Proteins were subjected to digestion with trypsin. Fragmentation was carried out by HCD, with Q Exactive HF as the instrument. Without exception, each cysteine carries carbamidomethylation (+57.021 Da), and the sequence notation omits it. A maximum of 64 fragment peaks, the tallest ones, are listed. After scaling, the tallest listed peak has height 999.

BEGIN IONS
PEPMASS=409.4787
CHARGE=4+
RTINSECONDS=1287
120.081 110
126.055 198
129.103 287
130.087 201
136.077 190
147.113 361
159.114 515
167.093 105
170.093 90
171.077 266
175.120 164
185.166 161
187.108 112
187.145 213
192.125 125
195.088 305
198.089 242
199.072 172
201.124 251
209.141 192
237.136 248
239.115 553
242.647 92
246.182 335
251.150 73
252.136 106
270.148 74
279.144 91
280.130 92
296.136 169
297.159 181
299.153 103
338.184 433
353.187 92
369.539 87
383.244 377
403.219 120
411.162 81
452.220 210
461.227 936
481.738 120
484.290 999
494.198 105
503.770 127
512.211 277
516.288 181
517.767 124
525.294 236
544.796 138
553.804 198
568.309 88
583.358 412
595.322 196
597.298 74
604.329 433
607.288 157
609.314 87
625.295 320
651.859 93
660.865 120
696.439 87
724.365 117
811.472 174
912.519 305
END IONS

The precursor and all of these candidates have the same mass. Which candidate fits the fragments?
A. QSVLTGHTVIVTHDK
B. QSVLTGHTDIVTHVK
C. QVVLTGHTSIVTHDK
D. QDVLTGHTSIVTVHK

B
Matching the b and y ions to the spectrum gives 9 for A, 16 for B, 1 for C and 7 for D.

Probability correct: 99%
Matched peaks: 147.113 (y1), 246.182 (y2), 383.244 (y3), 192.125 (y3^2), 484.290 (y4), 242.647 (y4^2), 583.358 (y5), 696.439 (y6), 811.472 (y7), 912.519 (y8), 525.294 (y9^2), 553.804 (y10^2), 369.539 (y10^3), 604.329 (y11^2), 403.219 (y11^3), 660.865 (y12^2), 129.103 (y1-H2O), 130.087 (y1-NH3), 516.288 (y9-H2O^2), 544.796 (y10-H2O^2), 595.322 (y11-H2O^2), 651.859 (y12-H2O^2), 198.089 (b2-H2O), 199.072 (b2-NH3), 297.159 (b3-H2O), 568.309 (b6-H2O), 353.187 (b7-H2O^2), 461.227 (b9-H2O^2), 517.767 (b10-H2O^2), 159.114 (internal-SV-CO), 167.093 (internal-GH-CO), 187.108 (internal-SV), 195.088 (internal-GH), 201.124 (internal-VT), 209.141 (internal-HV-CO), 237.136 (internal-HV), 239.115 (internal-HT), 296.136 (internal-TGH), 338.184 (internal-VTH), 411.162 (internal-GHTD)